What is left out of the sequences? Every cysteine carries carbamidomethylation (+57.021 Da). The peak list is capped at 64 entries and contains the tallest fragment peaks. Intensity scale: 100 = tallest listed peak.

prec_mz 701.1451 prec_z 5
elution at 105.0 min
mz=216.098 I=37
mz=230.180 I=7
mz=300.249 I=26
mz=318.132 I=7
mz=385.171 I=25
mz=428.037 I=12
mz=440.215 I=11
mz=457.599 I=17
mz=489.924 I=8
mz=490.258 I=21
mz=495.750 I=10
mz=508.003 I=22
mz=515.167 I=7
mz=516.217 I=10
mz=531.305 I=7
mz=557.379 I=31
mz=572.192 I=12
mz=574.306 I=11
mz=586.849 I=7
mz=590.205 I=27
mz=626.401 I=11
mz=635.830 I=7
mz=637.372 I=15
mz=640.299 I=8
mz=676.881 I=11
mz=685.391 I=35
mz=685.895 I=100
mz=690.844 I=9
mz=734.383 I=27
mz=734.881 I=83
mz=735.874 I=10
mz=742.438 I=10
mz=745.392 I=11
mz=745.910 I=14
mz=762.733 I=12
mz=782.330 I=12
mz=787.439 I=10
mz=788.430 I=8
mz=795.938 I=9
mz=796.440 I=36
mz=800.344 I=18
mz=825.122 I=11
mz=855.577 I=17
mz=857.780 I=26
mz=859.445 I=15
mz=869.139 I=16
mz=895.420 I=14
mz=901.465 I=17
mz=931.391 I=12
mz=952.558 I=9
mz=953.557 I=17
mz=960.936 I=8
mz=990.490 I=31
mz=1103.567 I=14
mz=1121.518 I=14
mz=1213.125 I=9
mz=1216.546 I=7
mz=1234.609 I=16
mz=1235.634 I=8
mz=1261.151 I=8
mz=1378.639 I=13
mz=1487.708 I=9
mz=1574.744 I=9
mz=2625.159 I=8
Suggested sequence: SQSDDGPIMWVR(+6.02)PGEQMIPTADMPK(+4.03)S(+79.97)PFK(+4.03)R(+6.02) 90%
PTMs: a heavy SILAC label on R12, a SILAC label on K25, phosphorylation on S26, a SILAC label on K29 and a heavy SILAC label on R30
Calculated mass: 3500.6934 Da
Precursor mass error: -1.2 ppm
Matched intensity: 54%
Bonds covered: 12 of 29
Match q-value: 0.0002
Observed mass: 3500.689 Da
Residues the ladder does not order: S1-Q2, S3-G6, P7-I8, W10-V11, P13-Q16, P19-T20, A21-M23, P24-S26, P27-R30
Labelled peaks: y4 (557.38) | y7 +PK(+4.03)S(+79.97) (953.56) | y10^2+ +ADM (635.83) | y12^2+ +PT (734.88) | y12^3+ (490.26) | y19^3+ (762.73) | y21^3+ +WV (857.78) | y22^3+ +M (901.47) | b2 +SQ (216.10) | b6 (590.21) | b8 +PI (800.34) | b9 +M (931.39) | b11 +WV (1216.55) | b12 +R(+6.02) (1378.64) | b16^2+ (895.42) | b17^2+ +M (960.94) | y5-98 (626.40) | y7-98 (855.58) | y10-98^2+ (586.85) | y11-98^2+ (637.37) | y12-98^2+ (685.90) | y13-98^2+ (742.44) | b5-18 (515.17) | b6-18 (572.19) | b8-18 (782.33) | int PK(+4.03) (230.18) | int PTAD (385.17) | int PTADM (516.22)

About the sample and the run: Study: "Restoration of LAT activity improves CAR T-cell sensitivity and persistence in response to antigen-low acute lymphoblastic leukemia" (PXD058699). In terms of species, the sample is from Homo sapiens. Protein cleavage by trypsin. Mass spectrometer Q Exactive HF-X, fragmentation HCD.